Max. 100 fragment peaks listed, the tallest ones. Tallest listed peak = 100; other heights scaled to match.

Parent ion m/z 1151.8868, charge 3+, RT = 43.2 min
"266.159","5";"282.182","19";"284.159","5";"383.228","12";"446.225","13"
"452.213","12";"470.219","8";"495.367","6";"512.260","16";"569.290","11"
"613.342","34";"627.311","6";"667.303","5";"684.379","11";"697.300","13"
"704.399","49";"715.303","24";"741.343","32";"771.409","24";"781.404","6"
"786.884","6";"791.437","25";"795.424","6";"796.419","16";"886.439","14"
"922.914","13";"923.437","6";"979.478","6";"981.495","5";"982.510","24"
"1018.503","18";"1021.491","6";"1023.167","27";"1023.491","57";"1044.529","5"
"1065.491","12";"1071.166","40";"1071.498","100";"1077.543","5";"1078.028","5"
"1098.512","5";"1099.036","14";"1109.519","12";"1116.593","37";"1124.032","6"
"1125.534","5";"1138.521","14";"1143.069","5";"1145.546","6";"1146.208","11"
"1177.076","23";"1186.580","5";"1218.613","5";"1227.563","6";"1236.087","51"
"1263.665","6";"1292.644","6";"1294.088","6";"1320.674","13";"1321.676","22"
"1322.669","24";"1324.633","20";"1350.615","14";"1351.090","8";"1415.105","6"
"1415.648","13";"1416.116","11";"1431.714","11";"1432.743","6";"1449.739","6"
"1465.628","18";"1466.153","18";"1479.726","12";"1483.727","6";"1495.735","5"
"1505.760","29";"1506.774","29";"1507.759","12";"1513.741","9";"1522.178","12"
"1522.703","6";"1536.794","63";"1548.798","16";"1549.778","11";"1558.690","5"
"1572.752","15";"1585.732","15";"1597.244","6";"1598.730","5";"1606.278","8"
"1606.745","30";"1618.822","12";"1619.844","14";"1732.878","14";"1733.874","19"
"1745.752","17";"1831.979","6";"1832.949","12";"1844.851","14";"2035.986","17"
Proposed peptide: KIPALTENDPETWIVC(+57.02)NFSVDHDSAPLNNR picked at isotope +1
Certainty: leaning
Could also be: KIPALTEN(+0.98)DPETWIVC(+57.02)NFSVDHDSAPLNNR (doubtful)
Source protein: Ceramide transfer protein (CERT1, Q9Y5P4); Organism: Homo sapiens; Measured neutral mass: 3452.639 Da (M+1 peak)
Marked peaks (top candidate): 282.182 (internal IPA); 383.228 (internal PALT); 512.260 (y9²⁺); 613.342 (y5); 627.311 (internal PETWI); 684.379 (y6); 771.409 (y7); 796.419 (b14-NH3²⁺); 886.439 (y8); 922.914 (y16²⁺); 979.478 (y17²⁺); 982.510 (b9); 1023.491 (y9); 1071.166 (y28³⁺); 1071.498 (y28³⁺ iso1); 1138.521 (y10); 1145.546 (precursor-H2O³⁺); 1227.563 (y21-NH3²⁺); 1236.087 (y21²⁺); 1292.644 (b12-NH3); 1324.633 (y12); 1350.615 (y23²⁺); 1415.105 (y24²⁺); 1465.628 (y25²⁺); 1495.735 (b13); 1522.178 (y26²⁺); 1585.732 (y14); 1597.244 (y28-H2O²⁺); 1745.752 (y15); 1844.851 (y16)
Likely also present: ADPSVVNLGQGFPDISPPTYVK/2 at m/z 1151.09, with 569.290 (b6); 704.399 (y6); 981.495 (b10); 1116.593 (y10); 1263.665 (y11); 1320.674 (y12); 1505.760 (y14); 1732.878 (y16)

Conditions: Sample from Homo sapiens. Cells lysed in 8 M urea, 50 mM NH4HCO3 and 5 mM IAA; sequential Lys-C/trypsin in-solution digestion; C18 Sep-Pak cleanup; 24 fractions; LC-MS/MS on Q Exactive; Mascot search against Swiss-Prot. Sample details: run type: fraction series; strain: Hep3B; material: cells; health: hepatocellular carcinoma; method: Q Exactive, data-dependent LC-MS/MS; fraction: fraction 10. Precursor fragmentation: HCD.